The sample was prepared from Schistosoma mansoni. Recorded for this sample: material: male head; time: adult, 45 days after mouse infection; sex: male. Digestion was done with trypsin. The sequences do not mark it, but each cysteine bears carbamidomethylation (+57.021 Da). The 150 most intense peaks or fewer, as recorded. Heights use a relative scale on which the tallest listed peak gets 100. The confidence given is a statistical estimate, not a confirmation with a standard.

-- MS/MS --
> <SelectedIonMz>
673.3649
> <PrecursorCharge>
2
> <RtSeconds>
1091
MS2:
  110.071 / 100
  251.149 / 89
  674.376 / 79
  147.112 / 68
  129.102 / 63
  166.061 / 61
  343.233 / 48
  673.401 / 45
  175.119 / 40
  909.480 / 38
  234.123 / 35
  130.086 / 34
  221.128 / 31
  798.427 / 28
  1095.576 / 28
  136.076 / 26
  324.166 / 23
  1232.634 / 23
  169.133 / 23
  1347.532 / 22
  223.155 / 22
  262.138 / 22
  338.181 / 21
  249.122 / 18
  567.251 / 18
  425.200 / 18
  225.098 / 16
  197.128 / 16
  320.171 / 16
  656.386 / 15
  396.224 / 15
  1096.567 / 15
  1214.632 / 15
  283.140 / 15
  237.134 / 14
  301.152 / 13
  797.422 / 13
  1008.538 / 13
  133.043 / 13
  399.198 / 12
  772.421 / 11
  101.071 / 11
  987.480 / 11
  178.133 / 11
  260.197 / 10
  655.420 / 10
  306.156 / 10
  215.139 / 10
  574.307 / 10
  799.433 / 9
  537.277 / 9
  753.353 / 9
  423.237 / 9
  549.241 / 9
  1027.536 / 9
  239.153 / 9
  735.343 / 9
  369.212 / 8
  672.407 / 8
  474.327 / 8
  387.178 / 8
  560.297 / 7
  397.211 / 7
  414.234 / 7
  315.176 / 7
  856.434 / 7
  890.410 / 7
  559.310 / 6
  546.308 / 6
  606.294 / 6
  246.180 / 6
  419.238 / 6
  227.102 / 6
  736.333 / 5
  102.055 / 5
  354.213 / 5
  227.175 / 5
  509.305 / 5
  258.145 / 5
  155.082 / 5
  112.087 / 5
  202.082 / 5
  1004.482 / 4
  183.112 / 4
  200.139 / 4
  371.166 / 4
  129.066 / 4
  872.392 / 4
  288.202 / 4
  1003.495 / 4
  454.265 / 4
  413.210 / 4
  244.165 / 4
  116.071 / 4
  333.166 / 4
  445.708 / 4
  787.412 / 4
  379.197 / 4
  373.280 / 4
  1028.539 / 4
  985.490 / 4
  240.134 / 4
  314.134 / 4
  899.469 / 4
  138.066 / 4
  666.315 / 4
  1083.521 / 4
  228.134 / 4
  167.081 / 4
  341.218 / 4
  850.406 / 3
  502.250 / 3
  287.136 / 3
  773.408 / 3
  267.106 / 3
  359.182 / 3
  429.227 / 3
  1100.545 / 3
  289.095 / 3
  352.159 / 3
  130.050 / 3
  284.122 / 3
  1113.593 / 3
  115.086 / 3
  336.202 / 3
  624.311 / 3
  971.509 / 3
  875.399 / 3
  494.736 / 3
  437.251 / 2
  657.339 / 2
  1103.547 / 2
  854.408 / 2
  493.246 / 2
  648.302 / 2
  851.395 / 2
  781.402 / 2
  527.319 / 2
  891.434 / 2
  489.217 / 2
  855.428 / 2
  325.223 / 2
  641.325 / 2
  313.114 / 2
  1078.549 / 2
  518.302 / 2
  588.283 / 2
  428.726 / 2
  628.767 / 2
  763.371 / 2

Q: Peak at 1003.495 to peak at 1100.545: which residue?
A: Subtraction gives 97.050, which matches the residue mass of proline (P) (97.053).

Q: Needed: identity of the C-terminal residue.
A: The residue is lysine (K).

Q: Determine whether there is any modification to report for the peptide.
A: No.

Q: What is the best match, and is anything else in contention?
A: IHSVHVNSEPVK
Probability correct: 99%

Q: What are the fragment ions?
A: 110.07 -> H immonium, 251.15 -> b2, 147.11 -> y1, 129.10 -> y1-H2O, 343.23 -> y3, 909.48 -> y8, 130.09 -> y1-NH3, 1095.58 -> y10, 324.17 -> HSV internal, 1232.63 -> y11, 223.16 -> a2, 338.18 -> b3, 320.17 -> b3-H2O, 1214.63 -> y11-H2O, 283.14 -> VNS-H2O internal, 301.15 -> VNS internal, 1008.54 -> y9, 772.42 -> y7, 306.16 -> HSV-H2O internal, 574.31 -> b5, 423.24 -> SVHV internal, 856.43 -> b8-H2O, 559.31 -> y5, 246.18 -> y2, 419.24 -> b4-H2O, 102.06 -> E immonium, 1003.50 -> b9, 454.27 -> y4-H2O, 787.41 -> b7, 985.49 -> b9-H2O, 314.13 -> SEP internal, 1083.52 -> b10-NH3, 502.25 -> b9++, 1100.55 -> b10, 336.20 -> VHV internal, 437.25 -> b4, 493.25 -> b9-H2O++, 325.22 -> y3-H2O, 1078.55 -> y10-NH3, 428.73 -> b8-H2O++

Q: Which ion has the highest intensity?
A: Ion: H immonium. m/z: 110.071. Corresponds to the immonium ion of histidine.

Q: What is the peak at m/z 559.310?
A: m/z 559.310: y5, the last 5 residues (SEPVK), charge 1+.